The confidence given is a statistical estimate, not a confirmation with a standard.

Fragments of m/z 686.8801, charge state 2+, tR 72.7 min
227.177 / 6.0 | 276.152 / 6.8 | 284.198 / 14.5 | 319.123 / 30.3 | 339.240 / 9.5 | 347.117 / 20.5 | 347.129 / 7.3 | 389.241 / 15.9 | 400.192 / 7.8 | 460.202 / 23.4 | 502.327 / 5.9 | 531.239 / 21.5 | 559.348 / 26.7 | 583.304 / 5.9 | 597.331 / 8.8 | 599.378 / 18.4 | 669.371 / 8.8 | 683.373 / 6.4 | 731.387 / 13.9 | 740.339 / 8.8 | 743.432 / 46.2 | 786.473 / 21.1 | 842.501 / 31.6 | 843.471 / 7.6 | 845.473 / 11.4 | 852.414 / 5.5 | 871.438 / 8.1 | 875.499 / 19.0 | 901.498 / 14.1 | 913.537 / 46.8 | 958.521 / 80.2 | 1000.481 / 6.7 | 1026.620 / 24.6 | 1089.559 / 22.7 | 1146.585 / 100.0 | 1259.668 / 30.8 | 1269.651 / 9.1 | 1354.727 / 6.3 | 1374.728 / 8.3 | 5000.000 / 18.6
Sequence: LLGMGDVQGLIEK
Chance of being right: 0.99
Mods: none
Mass error: +1.8 ppm
Intensity explained: 45%
Observed mass: 1371.746 Da
Residues the ladder does not order: V7-Q8, E12-K13
Peak labels: 1146.585 is y11 | 958.521 is y9 | 1259.668 is y12 | 559.348 is y5 | 1089.559 is y10 | 786.473 is y7 | 389.241 is y3 | 284.198 is b3 | 901.498 is y8 | 871.438 is b9 | 276.152 is y2 | 227.177 is b2 | 502.327 is y4

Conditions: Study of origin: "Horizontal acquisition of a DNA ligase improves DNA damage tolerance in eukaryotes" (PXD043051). In terms of species, the sample is from Adineta vaga. The sample: material: whole animal soluble protein extract. The proteins had been digested by trypsin. What were the spectra measured on? timsTOF Pro.